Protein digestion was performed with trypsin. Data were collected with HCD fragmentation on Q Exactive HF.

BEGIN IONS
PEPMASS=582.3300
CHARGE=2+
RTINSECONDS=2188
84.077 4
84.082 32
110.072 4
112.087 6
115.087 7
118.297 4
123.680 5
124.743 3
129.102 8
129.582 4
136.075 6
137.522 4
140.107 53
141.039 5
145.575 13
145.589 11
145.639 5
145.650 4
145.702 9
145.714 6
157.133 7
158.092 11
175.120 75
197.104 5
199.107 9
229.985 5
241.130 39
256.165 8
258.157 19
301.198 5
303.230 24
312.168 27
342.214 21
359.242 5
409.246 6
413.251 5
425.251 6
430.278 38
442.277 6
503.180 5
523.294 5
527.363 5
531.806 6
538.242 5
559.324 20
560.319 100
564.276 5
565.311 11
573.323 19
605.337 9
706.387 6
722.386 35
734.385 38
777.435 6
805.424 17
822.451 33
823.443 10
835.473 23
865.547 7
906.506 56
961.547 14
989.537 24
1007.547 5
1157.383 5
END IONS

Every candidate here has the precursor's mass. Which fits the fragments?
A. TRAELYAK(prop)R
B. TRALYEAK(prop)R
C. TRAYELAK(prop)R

Choose B, TRALYEAK(prop)R. Looking at matched b and y ions, we get 10 for A, 14 for B and 10 for C.

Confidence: highly likely, 90%
Peaks accounted for: 112.09 -> imm. R-NH3 | 136.08 -> imm. Y | 158.09 -> y1-NH3+ | 175.12 -> y1+ | 241.13 -> b2-NH3+ | 256.17 -> internal-AK(prop) | 258.16 -> b2+ | 301.20 -> a3+ | 312.17 -> b3-NH3+ | 342.21 -> y2-NH3+ | 359.24 -> y2+ | 413.25 -> y3-NH3+ | 425.25 -> b4-NH3+ | 430.28 -> y3+ | 442.28 -> b4+ | 523.29 -> y8-NH3++ | 531.81 -> y8++ | 559.32 -> y4+ | 573.32 -> parent-H2O++ | 605.34 -> b5+ | 706.39 -> a6+ | 722.39 -> y5+ | 734.39 -> b6+ | 805.42 -> b7+ | 835.47 -> y6+ | 906.51 -> y7+ | 961.55 -> a8+ | 989.54 -> b8+